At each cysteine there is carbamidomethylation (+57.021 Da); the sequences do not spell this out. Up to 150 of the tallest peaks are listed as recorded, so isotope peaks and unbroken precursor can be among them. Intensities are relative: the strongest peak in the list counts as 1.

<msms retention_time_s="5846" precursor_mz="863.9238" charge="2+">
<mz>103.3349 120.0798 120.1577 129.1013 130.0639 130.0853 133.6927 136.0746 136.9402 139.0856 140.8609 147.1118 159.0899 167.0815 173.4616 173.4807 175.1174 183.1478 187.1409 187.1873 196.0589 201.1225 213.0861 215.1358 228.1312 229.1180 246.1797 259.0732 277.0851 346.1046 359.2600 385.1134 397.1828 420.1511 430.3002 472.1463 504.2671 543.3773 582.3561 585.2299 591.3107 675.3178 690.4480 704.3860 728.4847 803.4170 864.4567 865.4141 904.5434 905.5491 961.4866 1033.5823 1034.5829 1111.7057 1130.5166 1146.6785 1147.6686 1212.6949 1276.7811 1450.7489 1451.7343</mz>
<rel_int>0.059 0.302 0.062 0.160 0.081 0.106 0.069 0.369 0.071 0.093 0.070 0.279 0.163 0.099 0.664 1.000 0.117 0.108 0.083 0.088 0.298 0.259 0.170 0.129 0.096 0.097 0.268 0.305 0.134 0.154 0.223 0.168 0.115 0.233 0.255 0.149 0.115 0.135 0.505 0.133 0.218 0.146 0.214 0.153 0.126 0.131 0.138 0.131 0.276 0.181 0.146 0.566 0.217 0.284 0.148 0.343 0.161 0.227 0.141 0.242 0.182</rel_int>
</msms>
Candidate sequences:
- EM[Oxidation]SGCLEDVFLAIVK (very strong, 99%)
Modified residues: oxidation on M2 | Molecular formula: C75H123N17O25S2 | Monoisotopic mass: 1725.8317 Da | Precursor mass error: +0.8 ppm | Explained intensity: 37% | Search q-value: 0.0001 | From protein: Annexin (ROHU_022198, A0A498M537) | Residues: 229-243 | Organism: Labeo rohita
Fragment matches: immonium F = 120.0798 | y(1)-H2O = 129.1013 | y(1)-NH3 = 130.0853 | y(1) = 147.1118 | b(2)-CH4SO = 213.0861 | y(2) = 246.1797 | b(2)-H2O = 259.0732 | b(2) = 277.0851 | b(3)-H2O = 346.1046 | y(3) = 359.2600 | y(4) = 430.3002 | y(5) = 543.3773 | y(6) = 690.4480 | y(8) = 904.5434 | y(8) isotope = 905.5491 | y(9) = 1033.5823 | y(9) isotope = 1034.5829 | y(10) = 1146.6785 | y(13) = 1450.7489

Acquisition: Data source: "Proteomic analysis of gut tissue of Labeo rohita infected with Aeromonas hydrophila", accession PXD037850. Organism of origin: Labeo rohita. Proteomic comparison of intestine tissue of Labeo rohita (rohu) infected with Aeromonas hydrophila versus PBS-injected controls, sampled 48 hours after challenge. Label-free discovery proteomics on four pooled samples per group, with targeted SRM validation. Conditions of this sample: material: intestine tissue; treatment: vehicle (PBS injection); time: 48 hours post infection. Proteins were proteolysed with trypsin. These are HCD spectra acquired on Orbitrap Fusion.